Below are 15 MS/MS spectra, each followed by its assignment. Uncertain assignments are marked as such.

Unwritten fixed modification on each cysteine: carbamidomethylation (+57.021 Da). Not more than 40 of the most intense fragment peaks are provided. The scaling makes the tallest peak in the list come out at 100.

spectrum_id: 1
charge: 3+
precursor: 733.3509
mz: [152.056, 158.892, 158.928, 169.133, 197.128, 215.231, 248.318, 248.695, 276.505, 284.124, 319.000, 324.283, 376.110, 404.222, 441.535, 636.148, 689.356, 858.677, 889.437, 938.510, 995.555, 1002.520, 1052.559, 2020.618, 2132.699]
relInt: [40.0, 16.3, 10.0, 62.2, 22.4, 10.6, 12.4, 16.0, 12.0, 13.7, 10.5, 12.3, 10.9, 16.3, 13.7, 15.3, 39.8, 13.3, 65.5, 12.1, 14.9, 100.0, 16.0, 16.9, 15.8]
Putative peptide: IFEDNFPADFIAEGIDQTR, low
Explained peaks: y3 +QTR at 404.222, y6 +GID at 689.356, y8 +AE at 889.437, y9 +I at 1002.520, int(PAD) at 284.124

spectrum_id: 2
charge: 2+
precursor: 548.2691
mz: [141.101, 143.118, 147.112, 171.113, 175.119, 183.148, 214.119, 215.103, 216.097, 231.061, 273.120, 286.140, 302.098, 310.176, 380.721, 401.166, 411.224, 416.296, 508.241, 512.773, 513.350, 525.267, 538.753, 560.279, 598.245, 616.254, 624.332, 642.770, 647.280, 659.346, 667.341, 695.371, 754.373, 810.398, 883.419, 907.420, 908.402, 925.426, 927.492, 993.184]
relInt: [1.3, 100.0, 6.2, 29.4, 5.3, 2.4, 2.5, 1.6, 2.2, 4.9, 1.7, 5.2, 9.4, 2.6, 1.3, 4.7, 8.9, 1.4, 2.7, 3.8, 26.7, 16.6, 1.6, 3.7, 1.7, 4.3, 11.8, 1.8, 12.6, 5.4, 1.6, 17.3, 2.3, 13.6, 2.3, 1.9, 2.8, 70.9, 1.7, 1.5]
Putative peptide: AVDDAVNTYK, very high
Explained peaks: y1 +K at 147.112, y2 +Y at 310.176, y3 +T at 411.224, y4 +N at 525.267, y5 +V at 624.332, y6 +A at 695.371, y7 +D at 810.398, y8 +D at 925.426, b2 +AV at 171.113, b3 +D at 286.140, b4 +D at 401.166, y4-NH3 at 508.241, y8-H2O at 907.420, y8-NH3 at 908.402, a2 at 143.118, int(VN) at 214.119, int(VD) at 215.103, int(NT) at 216.097, int(DD) at 231.061, int(DDA) at 302.098

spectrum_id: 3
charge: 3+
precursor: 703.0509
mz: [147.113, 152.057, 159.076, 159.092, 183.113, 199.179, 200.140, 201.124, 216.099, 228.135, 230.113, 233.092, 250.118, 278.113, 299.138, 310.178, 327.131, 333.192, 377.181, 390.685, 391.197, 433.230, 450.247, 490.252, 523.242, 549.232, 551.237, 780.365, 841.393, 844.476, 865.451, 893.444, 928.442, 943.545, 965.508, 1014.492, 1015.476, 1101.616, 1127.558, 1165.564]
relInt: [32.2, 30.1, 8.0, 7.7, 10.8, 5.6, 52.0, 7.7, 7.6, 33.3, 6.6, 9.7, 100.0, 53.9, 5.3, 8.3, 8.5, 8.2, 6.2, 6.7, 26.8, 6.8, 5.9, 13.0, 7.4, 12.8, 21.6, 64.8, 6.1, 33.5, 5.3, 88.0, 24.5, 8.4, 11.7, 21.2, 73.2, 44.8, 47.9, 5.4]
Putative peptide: VGGHVTGGDIIGTVDENLLIK, high
Explained peaks: y1 +K at 147.113, y7 at 844.476, y8 +V at 943.545, y10 +GT at 1101.616, b5 at 450.247, b9 at 780.365, b9^2 at 390.685, b10 +I at 893.444, a10 at 865.451, int(TGG) at 216.099

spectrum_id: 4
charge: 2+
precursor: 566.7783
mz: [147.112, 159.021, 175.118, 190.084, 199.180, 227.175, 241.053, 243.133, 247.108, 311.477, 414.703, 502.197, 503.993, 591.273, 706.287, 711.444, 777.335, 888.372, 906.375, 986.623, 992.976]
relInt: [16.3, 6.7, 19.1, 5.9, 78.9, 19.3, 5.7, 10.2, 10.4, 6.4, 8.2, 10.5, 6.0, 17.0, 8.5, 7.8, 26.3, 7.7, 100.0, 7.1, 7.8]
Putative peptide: LLEADADTER, very high
Explained peaks: y1 +R at 175.118, y5 at 591.273, y7 +AD at 777.335, y8 +E at 906.375, b2 +LL at 227.175, y8-H2O at 888.372, a2 at 199.180, int(LE) at 243.133

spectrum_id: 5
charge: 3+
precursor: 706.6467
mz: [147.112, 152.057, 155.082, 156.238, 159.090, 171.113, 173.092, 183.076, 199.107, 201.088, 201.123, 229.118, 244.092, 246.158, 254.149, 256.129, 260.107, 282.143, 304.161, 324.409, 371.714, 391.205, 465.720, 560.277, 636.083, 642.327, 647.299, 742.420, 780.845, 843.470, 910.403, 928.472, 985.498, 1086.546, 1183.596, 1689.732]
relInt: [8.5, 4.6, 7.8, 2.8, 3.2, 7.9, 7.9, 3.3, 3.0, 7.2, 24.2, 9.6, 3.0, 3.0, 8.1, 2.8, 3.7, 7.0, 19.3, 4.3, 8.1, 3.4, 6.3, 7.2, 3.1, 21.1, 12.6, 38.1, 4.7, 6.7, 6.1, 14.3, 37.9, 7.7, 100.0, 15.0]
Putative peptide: EAVEEDDDADWTPVNREK, high
Explained peaks: y1 +K at 147.112, y6 at 742.420, y6^2 at 371.714, y7 +T at 843.470, y13^2 at 780.845, y14 +E at 1689.732, b2 +EA at 201.088, b2-H2O at 183.076, b3-H2O at 282.143, a2 at 173.092, immonium W at 159.090

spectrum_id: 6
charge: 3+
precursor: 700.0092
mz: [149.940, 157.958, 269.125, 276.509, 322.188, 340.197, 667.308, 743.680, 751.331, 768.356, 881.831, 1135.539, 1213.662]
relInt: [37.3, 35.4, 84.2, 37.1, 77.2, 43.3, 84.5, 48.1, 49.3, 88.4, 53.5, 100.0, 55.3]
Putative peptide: IDIMDYIVPGNVTDTEFR, high
Explained peaks: y2 +FR at 322.188, y5 +DTE at 667.308, y6 +T at 768.356, y10 at 1135.539, b6 at 751.331, int(PGN) at 269.125

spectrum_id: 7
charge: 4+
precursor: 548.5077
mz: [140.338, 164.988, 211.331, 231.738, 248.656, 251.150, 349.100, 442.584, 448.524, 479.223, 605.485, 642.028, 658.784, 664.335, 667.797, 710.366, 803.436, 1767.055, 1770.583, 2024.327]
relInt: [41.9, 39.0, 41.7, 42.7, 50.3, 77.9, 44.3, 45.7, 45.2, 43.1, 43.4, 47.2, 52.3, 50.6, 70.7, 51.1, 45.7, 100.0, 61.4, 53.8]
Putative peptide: HTQPLHDQDFDFSSEFIK, low
Explained peaks: y6 at 710.366, b8^2 at 479.223, b11^2 +DFD at 667.797, b11-H2O^2 at 658.784

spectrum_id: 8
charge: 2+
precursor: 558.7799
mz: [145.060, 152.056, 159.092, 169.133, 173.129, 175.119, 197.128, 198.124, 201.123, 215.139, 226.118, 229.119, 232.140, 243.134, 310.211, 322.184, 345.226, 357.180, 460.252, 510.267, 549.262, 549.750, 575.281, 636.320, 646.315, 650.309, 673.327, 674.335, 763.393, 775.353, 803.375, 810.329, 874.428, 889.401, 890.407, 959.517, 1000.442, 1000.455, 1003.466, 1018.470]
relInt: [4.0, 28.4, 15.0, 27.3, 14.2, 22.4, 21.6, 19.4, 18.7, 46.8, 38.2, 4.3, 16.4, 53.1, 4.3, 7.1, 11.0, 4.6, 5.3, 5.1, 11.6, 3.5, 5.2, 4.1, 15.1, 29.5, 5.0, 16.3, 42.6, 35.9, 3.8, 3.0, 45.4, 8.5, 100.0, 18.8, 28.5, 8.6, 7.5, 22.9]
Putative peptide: LEVEADDLGR, very high
Explained peaks: y1 +R at 175.119, y2 +G at 232.140, y3 +L at 345.226, y4 +D at 460.252, y5 +D at 575.281, y6 +A at 646.315, y7 +E at 775.353, y8 +V at 874.428, y9 +E at 1003.466, b2 +LE at 243.134, a2 at 215.139

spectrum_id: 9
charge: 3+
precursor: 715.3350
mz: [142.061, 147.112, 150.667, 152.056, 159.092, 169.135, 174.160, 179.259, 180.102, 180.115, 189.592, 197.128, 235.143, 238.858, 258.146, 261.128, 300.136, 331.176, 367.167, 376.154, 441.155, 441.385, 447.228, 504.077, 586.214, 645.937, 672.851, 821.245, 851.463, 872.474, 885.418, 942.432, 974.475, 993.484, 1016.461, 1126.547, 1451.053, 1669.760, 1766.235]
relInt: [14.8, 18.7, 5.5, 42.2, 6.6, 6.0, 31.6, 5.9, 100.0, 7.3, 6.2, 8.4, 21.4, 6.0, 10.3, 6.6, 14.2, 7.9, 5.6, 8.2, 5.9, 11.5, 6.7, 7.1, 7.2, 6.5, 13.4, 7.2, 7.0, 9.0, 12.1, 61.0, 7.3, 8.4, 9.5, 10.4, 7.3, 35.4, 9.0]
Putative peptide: LM[Oxidation]DVYERLDEMDASLAEK, low
Explained peaks: y1 +K at 147.112, y14 at 1669.760, y16^2 +DV at 942.432, b2 +LM[Oxidation] at 261.128, b3 +D at 376.154, y2-H2O at 258.146, b2-CH4SO at 197.128

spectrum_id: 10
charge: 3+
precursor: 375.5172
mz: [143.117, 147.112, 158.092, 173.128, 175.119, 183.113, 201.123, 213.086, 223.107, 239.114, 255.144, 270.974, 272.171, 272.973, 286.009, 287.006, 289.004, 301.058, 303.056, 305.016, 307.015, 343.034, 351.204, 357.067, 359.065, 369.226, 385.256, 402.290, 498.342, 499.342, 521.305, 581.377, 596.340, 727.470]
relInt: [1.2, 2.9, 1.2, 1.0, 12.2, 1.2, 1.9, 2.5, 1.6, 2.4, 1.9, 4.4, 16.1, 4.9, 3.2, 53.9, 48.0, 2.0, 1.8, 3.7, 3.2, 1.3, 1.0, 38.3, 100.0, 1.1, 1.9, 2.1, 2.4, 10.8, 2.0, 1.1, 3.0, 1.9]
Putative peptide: YSPDGGYIPR, high
Explained peaks: y1 +R at 175.119, y2 +P at 272.171, y3 +I at 385.256, y1-NH3 at 158.092, y2-NH3 at 255.144, a2 at 223.107

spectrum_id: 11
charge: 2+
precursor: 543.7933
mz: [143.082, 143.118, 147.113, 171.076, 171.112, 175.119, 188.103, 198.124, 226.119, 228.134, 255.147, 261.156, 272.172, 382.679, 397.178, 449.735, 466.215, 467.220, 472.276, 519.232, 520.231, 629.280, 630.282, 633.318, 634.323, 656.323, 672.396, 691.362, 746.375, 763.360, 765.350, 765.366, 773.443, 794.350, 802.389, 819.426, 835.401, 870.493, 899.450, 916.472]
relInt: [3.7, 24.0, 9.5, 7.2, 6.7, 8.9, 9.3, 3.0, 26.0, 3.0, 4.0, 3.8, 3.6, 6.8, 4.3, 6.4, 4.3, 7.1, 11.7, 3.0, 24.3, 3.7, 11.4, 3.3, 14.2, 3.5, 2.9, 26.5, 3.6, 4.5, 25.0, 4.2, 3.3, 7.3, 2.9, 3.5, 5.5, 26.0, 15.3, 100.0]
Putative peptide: GIPQTSELNK, very high
Explained peaks: y1 +K at 147.113, y2 +N at 261.156, y6 at 691.362, y7 +Q at 819.426, y8 +P at 916.472, b2 +GI at 171.112, y7-NH3 at 802.389, y8-NH3 at 899.450, y8-H2O^2 at 449.735, a2 at 143.118, int(PQ-CO) at 198.124, int(PQ) at 226.119, int(LN) at 228.134, int(PQTSEL) at 656.323

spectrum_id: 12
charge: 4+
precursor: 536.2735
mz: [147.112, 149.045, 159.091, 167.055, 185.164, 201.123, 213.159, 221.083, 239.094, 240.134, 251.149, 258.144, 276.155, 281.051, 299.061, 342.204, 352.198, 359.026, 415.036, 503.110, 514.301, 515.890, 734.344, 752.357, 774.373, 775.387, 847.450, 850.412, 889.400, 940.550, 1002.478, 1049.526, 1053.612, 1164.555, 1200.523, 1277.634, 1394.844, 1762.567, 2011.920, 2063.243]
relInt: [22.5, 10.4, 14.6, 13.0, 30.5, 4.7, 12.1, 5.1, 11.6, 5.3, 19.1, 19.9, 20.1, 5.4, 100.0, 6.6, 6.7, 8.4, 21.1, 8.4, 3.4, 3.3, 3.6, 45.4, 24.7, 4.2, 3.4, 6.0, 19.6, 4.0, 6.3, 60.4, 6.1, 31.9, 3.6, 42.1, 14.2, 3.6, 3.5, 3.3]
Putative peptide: LHTLGDDLLDYRPEIDEK, high
Explained peaks: y1 +K at 147.112, y2 +E at 276.155, y8 at 1049.526, y9 +D at 1164.555, y10 +L at 1277.634, b2 +LH at 251.149, b3 +T at 352.198, b7 at 752.357, y2-H2O at 258.144, b7-H2O at 734.344, int(DLL) at 342.204

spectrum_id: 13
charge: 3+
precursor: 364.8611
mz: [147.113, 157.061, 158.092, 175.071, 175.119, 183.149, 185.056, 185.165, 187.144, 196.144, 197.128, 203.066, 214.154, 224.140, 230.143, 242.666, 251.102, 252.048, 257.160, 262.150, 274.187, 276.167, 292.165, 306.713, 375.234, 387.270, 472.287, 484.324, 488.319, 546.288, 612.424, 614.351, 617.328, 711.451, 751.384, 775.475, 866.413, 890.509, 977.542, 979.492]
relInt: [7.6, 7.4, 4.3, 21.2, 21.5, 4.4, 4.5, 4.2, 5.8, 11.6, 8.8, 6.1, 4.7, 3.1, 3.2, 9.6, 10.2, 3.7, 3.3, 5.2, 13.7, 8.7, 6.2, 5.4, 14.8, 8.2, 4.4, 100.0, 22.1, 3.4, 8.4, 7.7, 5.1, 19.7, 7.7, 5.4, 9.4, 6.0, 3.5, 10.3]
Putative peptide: DSDYKPIVR, very high
Explained peaks: y1 +R at 175.119, y2 +V at 274.187, y3 +I at 387.270, y4 +P at 484.324, y4^2 at 242.666, y5 +K at 612.424, y5^2 at 306.713, y6 +Y at 775.475, y7 +D at 890.509, y8 +S at 977.542, b2 +DS at 203.066, y1-NH3 at 158.092, y2-NH3 at 257.160, b2-H2O at 185.056, a2 at 175.071, int(YK) at 292.165

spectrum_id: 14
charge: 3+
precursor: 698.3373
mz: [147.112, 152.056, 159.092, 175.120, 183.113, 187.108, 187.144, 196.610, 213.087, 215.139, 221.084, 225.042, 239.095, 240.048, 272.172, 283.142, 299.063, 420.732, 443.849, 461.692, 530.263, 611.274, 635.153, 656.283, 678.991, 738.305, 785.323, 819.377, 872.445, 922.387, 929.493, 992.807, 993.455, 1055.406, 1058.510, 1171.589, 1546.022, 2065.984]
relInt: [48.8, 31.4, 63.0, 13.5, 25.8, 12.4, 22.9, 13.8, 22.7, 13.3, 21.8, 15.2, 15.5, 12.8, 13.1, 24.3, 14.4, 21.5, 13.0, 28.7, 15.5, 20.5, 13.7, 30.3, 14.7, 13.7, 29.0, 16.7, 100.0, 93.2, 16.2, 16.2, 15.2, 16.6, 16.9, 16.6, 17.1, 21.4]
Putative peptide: RGLETTVDWLHEYACSR, high
Explained peaks: y1 +R at 175.120, y5 at 656.283, y6 +E at 785.323, y7 +H at 922.387, y7^2 at 461.692, y9^2 +WL at 611.274, y13^2 at 819.377, b8 at 872.445, b9 +W at 1058.510, b10 +L at 1171.589, immonium W at 159.092

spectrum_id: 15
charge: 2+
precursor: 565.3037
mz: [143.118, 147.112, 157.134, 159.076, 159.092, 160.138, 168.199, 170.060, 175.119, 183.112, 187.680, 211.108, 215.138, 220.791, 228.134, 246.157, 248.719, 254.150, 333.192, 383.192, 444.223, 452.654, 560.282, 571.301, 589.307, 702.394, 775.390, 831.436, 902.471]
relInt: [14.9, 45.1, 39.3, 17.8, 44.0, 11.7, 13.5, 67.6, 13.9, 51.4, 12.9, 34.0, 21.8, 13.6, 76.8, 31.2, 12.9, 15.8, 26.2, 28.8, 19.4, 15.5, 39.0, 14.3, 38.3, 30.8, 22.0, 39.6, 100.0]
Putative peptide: LNAEIQQWK, very high
Explained peaks: y1 +K at 147.112, y2 +W at 333.192, y4 +QQ at 589.307, y5 +I at 702.394, y6 +E at 831.436, y7 +A at 902.471, b2 +LN at 228.134, y3-NH3 at 444.223, y4-H2O at 571.301, b2-NH3 at 211.108, immonium W at 159.092

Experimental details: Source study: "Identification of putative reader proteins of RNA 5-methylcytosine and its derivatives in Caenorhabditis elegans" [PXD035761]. This one is from Caenorhabditis elegans. The sample was digested using trypsin. The spectra were recorded on Q Exactive. Fragment m/z values are singly charged equivalents where a charge could be assigned, and as recorded otherwise.